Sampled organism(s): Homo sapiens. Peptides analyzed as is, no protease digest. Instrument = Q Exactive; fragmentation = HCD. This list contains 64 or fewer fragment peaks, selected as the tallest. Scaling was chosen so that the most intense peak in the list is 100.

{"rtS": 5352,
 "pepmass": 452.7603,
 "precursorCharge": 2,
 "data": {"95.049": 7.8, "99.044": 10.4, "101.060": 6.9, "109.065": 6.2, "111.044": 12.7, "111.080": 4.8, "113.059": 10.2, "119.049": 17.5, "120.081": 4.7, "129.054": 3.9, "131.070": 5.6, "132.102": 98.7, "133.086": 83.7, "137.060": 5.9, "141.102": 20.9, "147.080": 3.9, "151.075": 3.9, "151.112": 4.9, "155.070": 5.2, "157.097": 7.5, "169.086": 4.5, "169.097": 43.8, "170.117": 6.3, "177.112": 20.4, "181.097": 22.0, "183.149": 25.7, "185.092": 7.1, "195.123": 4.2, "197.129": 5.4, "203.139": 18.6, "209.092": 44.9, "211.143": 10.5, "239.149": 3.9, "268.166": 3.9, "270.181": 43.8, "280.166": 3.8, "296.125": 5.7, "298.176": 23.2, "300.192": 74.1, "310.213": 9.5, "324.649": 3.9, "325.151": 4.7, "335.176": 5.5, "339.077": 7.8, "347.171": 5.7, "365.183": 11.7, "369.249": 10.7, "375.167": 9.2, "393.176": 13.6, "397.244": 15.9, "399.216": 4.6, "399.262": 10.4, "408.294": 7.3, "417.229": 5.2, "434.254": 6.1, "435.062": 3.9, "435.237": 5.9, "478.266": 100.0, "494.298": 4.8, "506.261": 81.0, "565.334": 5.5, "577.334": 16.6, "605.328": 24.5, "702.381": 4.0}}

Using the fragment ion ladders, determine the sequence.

At charge 2+, a precursor m/z of 452.7603 gives a neutral mass of 903.506 Da.

y ions, from the C-terminus, starting at water plus a proton (19.018):
y1 132.102: +113.084 = L/I
y2 203.139: +71.037 = A
y3 300.192: +97.053 = P
y4 399.262: +99.070 = V
Whole peptide (MH+) minus the last y ion: 505.25 = an unread stretch

b series from the N-terminal end, starting value H+ (1.007):
b2 209.092: +208.085 = a gap that could be A + H
b3 296.125: +87.033 = S
b4 393.176: +97.051 = P
b5 506.261: +113.085 = L/I
b6 605.328: +99.067 = V
b7 702.381: +97.053 = P
Going from the last b ion to the whole peptide (MH+ minus water): 184.12 = a gap that could be A + L/I

Putting the steps together: [gap 208.085]SPLVPAL. This is not a full sequence. Any L could be I.

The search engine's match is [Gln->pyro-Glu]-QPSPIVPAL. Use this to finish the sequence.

208.085 = [Gln->pyro-Glu]-QP (calculated 208.085)
The peptide's calculated mass is 903.507 Da.

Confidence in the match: 99%
Matched peaks:
ion	m/z
y1+	132.10
a2+	181.10
y2+	203.14
b2+	209.09
internal VPA	268.17
internal SPI-H2O	280.17
b3+	296.13
internal SPI	298.18
y3+	300.19
internal PIV	310.21
a4+	365.18
b4-H2O+	375.17
b4+	393.18
internal SPIV	397.24
y4+	399.26
a5+	478.27
internal PSPIV	494.30
b5+	506.26
a6+	577.33
b6+	605.33
b7+	702.38